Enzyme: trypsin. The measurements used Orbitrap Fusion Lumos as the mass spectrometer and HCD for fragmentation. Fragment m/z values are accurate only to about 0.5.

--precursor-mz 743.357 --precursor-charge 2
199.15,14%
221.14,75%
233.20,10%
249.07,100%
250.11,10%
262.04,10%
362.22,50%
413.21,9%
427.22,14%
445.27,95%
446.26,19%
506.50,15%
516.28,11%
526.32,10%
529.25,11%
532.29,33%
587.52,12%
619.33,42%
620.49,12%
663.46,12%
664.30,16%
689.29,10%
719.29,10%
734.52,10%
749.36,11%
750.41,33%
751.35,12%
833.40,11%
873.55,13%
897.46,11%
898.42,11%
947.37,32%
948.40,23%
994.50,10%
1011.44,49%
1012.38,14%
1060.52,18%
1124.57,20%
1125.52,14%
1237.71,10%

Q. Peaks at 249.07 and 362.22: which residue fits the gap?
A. For a gap of 113.15, the match is leucine or isoleucine (L/I), with residue mass 113.08.

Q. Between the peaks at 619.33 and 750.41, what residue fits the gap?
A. The distance between the peaks is 131.08, which fits the residue mass of methionine (M), 131.04.

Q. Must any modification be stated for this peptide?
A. Yes, modified as follows: oxidation on M6.

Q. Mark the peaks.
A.
y5: 445.27
y6 +S: 532.29
y7 +S: 619.33
y8 +M: 750.41
y9 +M(ox): 897.46
y10 +N: 1011.44
y10^2: 506.50
y11 +L: 1124.57
y12 +L: 1237.71
b2 +TF: 249.07
b3 +L: 362.22
y5-18: 427.22
y10-17: 994.50
b6-17: 719.29
a2: 221.14
precursor-18^2: 734.52
y5 13C: 446.26
y7 13C: 620.49
y8 13C: 751.35
y10 13C: 1012.38
y11 13C: 1125.52

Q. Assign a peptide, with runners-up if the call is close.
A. {"TFLLNM(ox)MSSPGSGK": "95%"}